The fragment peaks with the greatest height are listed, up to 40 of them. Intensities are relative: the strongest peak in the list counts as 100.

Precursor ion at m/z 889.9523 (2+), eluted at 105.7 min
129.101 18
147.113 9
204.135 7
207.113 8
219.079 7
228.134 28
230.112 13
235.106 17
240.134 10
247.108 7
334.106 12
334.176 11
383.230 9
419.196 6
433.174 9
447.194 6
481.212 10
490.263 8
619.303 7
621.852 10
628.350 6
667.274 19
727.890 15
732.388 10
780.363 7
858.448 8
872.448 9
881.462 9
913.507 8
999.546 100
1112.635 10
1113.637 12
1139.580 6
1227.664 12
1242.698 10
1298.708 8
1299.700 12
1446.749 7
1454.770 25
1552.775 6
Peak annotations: y11 at 999.546, b6 at 667.274, y1-H2O at 129.101, b2 at 235.106, internal ASA at 230.112, y14 iso1 at 1299.700, y13 at 1227.664, y12 iso1 at 1113.637, internal M(+15.99)AD at 334.106, b3 at 334.176, b4 at 481.212, y12 at 1112.635, y8 at 732.388, internal VM(+15.99)AD at 433.174, y1 at 147.113, y6 at 490.263, y14 at 1298.708, a2 at 207.113, b7 at 780.363, internal M(+15.99)A at 219.079, y2 at 204.135, y7 at 619.303, internal M(+15.99)ADI at 447.194
First choice: SFVM(+15.99)ADIPGIIEGASAGK [99%]
Modifications: oxidation on M4
Formula: C78H127N19O26S
Mass error: -1.1 ppm
Neutral mass: 1777.890 Da
Stretches of unproven order: S1-F2, P8-I10, G13-A16

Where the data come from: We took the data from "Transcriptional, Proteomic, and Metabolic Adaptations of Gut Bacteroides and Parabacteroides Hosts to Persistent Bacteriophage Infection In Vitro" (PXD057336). Proteolytic enzyme: trypsin. MS instrument: Orbitrap Exploris 480 | fragmentation: HCD.